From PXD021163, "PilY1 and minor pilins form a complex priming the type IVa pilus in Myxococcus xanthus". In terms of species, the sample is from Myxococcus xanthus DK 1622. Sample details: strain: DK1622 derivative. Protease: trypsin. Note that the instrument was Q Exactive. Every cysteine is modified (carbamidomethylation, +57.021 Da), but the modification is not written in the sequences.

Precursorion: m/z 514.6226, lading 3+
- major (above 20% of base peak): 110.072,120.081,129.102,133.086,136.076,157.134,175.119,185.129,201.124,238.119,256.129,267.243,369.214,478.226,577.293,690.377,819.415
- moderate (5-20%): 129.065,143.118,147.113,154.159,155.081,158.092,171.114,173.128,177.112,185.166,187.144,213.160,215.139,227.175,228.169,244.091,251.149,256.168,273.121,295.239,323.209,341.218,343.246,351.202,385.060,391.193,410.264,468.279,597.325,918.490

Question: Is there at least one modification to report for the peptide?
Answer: No, nothing to report.

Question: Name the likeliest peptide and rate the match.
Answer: ALAPGTLVELVSTDR
Conf.: almost certain

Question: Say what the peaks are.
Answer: 175.12 -> y(1)+; 391.19 -> y(3)+; 478.23 -> y(4)+; 577.29 -> y(5)+; 690.38 -> y(6)+; 819.42 -> y(7)+; 918.49 -> y(8)+; 185.13 -> b(2)+; 256.17 -> b(3)+; 158.09 -> y(1)-NH3+; 273.12 -> y(2)-NH3+; 157.13 -> a(2)+; 228.17 -> a(3)+; 155.08 -> internal PG; 185.17 -> internal LV-CO; 187.14 -> internal TL-CO; 213.16 -> internal LV; 215.14 -> internal TL; 238.12 -> internal PGT-H2O; 256.13 -> internal PGT; 369.21 -> internal PGTL; 468.28 -> internal PGTLV; 597.33 -> internal PGTLVE

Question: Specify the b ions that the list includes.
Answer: b2 and b3.

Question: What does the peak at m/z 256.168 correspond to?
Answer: The peak at m/z 256.168 is b(3)+: the first 3 residues (ALA), charge 1+.

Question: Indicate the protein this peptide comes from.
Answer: UPF0033 domain-containing protein (MXAN_3207, Q1D7G5), residues 27 to 41.

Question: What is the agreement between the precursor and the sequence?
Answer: The calculated m/z equals 514.6226; accordingly, the error equals -0.1 ppm.